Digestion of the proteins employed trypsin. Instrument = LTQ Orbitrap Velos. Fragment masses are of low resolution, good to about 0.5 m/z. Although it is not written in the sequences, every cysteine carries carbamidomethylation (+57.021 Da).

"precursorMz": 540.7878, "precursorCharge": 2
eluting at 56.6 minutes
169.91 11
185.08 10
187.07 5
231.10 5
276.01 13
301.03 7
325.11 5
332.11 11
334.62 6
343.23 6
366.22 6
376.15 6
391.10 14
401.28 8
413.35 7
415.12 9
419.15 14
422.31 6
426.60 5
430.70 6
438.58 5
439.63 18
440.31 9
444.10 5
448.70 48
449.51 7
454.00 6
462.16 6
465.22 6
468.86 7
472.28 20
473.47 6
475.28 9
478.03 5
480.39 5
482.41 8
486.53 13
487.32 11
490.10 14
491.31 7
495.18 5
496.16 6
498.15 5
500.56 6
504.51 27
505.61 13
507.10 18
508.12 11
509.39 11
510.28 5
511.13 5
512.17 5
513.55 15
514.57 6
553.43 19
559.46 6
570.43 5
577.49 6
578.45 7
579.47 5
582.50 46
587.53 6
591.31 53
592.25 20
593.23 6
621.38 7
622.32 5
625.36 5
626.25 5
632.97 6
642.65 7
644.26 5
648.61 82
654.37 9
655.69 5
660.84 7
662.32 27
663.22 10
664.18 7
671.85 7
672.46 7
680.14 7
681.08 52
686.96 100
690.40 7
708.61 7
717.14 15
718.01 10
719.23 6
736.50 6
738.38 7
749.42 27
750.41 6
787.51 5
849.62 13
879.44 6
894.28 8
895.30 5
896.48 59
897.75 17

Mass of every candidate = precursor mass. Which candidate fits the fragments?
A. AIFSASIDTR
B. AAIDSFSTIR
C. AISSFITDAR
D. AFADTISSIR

Option A. A count of matched b and y ions gives 15 for A, 2 for B, 5 for C and 2 for D.

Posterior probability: 0.99
Marked peaks:
276.01 → y2
391.10 → y3
591.31 → y5
662.32 → y6
749.42 → y7
896.48 → y8
448.70 → y8++
185.08 → b2
332.11 → b3
419.15 → b4
490.10 → b5
690.40 → b7
879.44 → y8-NH3
401.28 → b4-H2O
472.28 → b5-H2O
473.47 → b5-H2O iso1
592.25 → y5 iso1
663.22 → y6 iso1
750.41 → y7 iso1